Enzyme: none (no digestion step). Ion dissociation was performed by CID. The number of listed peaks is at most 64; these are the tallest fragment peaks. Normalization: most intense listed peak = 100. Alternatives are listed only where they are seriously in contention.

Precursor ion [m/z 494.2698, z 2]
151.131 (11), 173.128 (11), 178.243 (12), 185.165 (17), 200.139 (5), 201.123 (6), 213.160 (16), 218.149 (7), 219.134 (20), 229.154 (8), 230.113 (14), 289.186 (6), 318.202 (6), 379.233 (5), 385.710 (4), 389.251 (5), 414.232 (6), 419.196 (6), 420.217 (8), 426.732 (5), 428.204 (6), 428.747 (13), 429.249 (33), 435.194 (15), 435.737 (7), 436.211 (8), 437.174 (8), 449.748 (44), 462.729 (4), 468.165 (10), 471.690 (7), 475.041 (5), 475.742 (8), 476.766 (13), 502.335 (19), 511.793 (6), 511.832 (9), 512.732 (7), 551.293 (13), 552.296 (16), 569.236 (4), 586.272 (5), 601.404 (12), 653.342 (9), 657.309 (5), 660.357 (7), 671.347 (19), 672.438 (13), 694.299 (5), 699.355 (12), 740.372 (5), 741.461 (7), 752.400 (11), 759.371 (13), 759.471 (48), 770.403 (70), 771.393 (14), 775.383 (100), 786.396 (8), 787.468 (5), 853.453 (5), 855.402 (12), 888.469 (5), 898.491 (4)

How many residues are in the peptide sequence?
9 amino acid residues.

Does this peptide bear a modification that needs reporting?
Negative.

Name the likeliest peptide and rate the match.
VLDEEIAKA
Match confidence: almost certain
Close rivals: none

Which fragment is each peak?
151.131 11 unassigned
173.128 11 unassigned
178.243 12 unassigned
185.165 17 a2
200.139 5 y2-H2O
201.123 6 y2-NH3
213.160 16 b2
218.149 7 y2
219.134 20 unassigned
229.154 8 unassigned
230.113 14 unassigned
289.186 6 y3
318.202 6 unassigned
379.233 5 unassigned
385.710 4 unassigned
389.251 5 unassigned
414.232 6 unassigned
419.196 6 unassigned
420.217 8 unassigned
426.732 5 unassigned
428.204 6 unassigned
428.747 13 unassigned
429.249 33 unassigned
435.194 15 unassigned
435.737 7 y8-H2O^2
436.211 8 unassigned
437.174 8 unassigned
449.748 44 b8^2
462.729 4 unassigned
468.165 10 unassigned
471.690 7 unassigned
475.041 5 unassigned
475.742 8 unassigned
476.766 13 unassigned
502.335 19 unassigned
511.793 6 unassigned
511.832 9 unassigned
512.732 7 unassigned
551.293 13 unassigned
552.296 16 unassigned
569.236 4 unassigned
586.272 5 b5
601.404 12 unassigned
653.342 9 unassigned
657.309 5 unassigned
660.357 7 y6
671.347 19 unassigned
672.438 13 unassigned
694.299 5 unassigned
699.355 12 b6
740.372 5 unassigned
741.461 7 unassigned
752.400 11 unassigned
759.371 13 unassigned
759.471 48 unassigned
770.403 70 b7
771.393 14 unassigned
775.383 100 y7
786.396 8 unassigned
787.468 5 unassigned
853.453 5 unassigned
855.402 12 unassigned
888.469 5 y8
898.491 4 b8

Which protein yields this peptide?
Microtubule-actin cross-linking factor 1, isoforms 1/2/3/4/5 (MACF1, Q9UPN3), residues 1216 to 1224.

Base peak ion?
The peak at m/z 775.383 comes from y7, that is, the last 7 residues (DEEIAKA), charge 1+.